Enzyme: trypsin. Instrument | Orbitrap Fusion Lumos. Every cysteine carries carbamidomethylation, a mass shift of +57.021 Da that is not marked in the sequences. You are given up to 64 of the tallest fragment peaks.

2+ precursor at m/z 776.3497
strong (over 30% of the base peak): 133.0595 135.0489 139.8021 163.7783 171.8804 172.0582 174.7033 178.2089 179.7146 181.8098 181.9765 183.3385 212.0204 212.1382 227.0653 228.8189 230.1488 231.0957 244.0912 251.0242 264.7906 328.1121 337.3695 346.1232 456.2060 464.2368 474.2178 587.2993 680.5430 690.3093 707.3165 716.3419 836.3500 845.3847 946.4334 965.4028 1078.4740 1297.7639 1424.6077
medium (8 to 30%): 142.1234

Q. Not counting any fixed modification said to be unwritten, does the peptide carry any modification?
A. Nope.

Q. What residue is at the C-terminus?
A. Asparagine, i.e. N.

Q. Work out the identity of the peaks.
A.
  133.0595 y1
  707.3165 y6
  836.3500 y7
  965.4028 y8
  1078.4740 y9
  230.1488 b2
  474.2178 b4
  587.2993 b5
  716.3419 b6
  845.3847 b7
  946.4334 b8
  244.0912 y2-H2O
  346.1232 y3-NH3
  212.1382 b2-H2O
  456.2060 b4-H2O
  231.0957 int. TE

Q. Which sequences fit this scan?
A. KTEDLEETKDTEN
Conf.: almost certain
Alternatives: none

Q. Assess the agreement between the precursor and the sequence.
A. From the calculated m/z, 776.3547, an error of -6.4 ppm follows.